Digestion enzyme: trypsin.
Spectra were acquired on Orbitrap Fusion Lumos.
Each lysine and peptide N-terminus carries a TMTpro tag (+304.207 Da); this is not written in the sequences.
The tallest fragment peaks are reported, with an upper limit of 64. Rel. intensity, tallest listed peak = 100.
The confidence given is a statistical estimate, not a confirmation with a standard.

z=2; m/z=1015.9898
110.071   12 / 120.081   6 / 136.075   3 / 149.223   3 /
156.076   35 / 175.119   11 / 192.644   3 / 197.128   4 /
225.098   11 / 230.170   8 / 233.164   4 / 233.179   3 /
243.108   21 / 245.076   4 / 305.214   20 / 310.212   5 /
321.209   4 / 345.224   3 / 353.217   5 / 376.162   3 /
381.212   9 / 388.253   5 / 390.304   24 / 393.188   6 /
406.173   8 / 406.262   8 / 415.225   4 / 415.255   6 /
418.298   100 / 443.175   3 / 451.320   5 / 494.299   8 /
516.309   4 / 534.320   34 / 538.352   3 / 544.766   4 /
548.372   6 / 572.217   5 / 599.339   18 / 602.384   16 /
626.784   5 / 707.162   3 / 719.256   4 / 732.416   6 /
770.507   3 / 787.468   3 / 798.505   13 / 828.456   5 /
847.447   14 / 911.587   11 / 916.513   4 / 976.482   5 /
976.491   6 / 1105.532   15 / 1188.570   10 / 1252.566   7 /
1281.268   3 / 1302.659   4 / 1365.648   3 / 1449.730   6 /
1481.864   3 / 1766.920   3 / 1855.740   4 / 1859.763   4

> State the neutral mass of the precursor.
2029.965 Da = 2 × (m/z − 1.00728).

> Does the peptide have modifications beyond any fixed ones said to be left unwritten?
Yes, report oxidation on M8.

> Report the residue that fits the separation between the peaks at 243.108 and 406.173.
Delta = 163.065; match: tyrosine (Y) (residue mass 163.063).

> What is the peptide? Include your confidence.
TQPTDEEM[+15.9949]LFIYSH
Confidence in the match: 99%

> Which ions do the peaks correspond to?
imm. H = 110.07, imm. F = 120.08, imm. Y = 136.08, y1 = 156.08, y2-H2O = 225.10, y2 = 243.11, cleaved tag = 305.21, y3 = 406.17, b1 = 406.26, internal PTDE = 443.18, b2-H2O = 516.31, b2 = 534.32, internal PTDEE = 572.22, internal PTDEEM[+15.9949] = 719.26, b4 = 732.42, b5 = 847.45, b6 = 976.49, b7 = 1105.53, b8-CH4SO = 1188.57, b8 = 1252.57, b9 = 1365.65